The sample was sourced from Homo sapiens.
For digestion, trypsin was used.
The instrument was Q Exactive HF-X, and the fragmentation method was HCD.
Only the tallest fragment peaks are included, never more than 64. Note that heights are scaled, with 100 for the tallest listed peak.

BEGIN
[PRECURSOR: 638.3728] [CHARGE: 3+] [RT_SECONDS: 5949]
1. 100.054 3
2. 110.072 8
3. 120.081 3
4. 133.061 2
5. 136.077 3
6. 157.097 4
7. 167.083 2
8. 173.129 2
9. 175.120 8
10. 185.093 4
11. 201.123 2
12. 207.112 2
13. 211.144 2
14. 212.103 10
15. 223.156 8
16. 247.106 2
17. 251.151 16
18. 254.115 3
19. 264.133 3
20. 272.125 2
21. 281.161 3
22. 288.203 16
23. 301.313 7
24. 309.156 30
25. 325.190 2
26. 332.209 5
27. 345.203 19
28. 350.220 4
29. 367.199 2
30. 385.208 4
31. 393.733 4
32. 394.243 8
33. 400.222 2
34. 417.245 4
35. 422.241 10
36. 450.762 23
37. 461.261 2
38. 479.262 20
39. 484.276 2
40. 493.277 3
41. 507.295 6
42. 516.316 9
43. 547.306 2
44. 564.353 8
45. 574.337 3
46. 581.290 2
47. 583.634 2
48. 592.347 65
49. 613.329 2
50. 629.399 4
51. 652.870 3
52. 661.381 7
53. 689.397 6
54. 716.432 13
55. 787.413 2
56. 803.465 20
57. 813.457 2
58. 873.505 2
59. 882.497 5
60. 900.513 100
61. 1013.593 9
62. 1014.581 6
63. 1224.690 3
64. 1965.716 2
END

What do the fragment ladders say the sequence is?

The neutral mass of the precursor (m/z 638.3728, 3+) is 1912.097 Da.

Reading the y ions from the C-terminus, with water plus a proton (19.018) as the start:
y1 175.120: +156.102 = R
y2 288.203: +113.083 = L/I
y3 417.245: +129.042 = E
y4 516.316: +99.071 = V
y5 629.399: +113.083 = L/I
y6 716.432: +87.033 = S
y7 803.465: +87.033 = S
y8 900.513: +97.048 = P
y? 1224.690: +324.177 = residues left unassigned
What is left from the last y ion to MH+: 688.41 = residues left unassigned

Beginning at a proton (1.007), read the b ions from the N-terminus:
b2 251.151: +250.144 = tentatively H + L/I, order unknown
b3 350.220: +99.069 = V
b4 479.262: +129.042 = E
b5 592.347: +113.085 = L/I
b6 689.397: +97.050 = P
b? 1013.593: +324.196 = residues left unassigned

What the steps support is {250.144}VELP{324.196}PSSLVELR; they leave the rest open. Each L may be isoleucine.

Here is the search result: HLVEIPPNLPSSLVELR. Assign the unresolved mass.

Gap 250.144 -> HL (250.143)
Gap 324.196 -> PNL (324.180)
Total: 1912.078 Da calculated, 1912.097 Da from the precursor.

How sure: 99%
Peak assignments: 175.120 [y1 +R]; 288.203 [y2 +L]; 417.245 [y3 +E]; 516.316 [y4 +V]; 629.399 [y5 +L]; 716.432 [y6 +S]; 803.465 [y7 +S]; 900.513 [y8 +P]; 450.762 [y8²⁺]; 1224.690 [y11 +PNL]; 661.381 [y12²⁺ +P]; 251.151 [b2 +HL]; 350.220 [b3 +V]; 479.262 [b4 +E]; 592.347 [b5 +I]; 689.397 [b6 +P]; 345.203 [b6²⁺]; 393.733 [b7²⁺ +P]; 1013.593 [b9 +NL]; 507.295 [b9²⁺]; 813.457 [b15²⁺]; 400.222 [y3-NH3]; 652.870 [y12-NH3²⁺]; 332.209 [b3-H2O]; 574.337 [b5-H2O]; 547.306 [b10-NH3²⁺]; 223.156 [a2]; 564.353 [a5]; 157.097 [internal PS-CO]; 167.083 [internal PS-H2O]; 173.129 [internal SL-CO]; 185.093 [internal PS]; 201.123 [internal SL]; 211.144 [internal IP]; 212.103 [internal PN]; 254.115 [internal PSS-H2O]; 272.125 [internal PSS]; 309.156 [internal PPN]; 325.190 [internal PNL]; 385.208 [internal LPSS]; 422.241 [internal IPPN]; 484.276 [internal PSSLV]; 110.072 [imm(H)]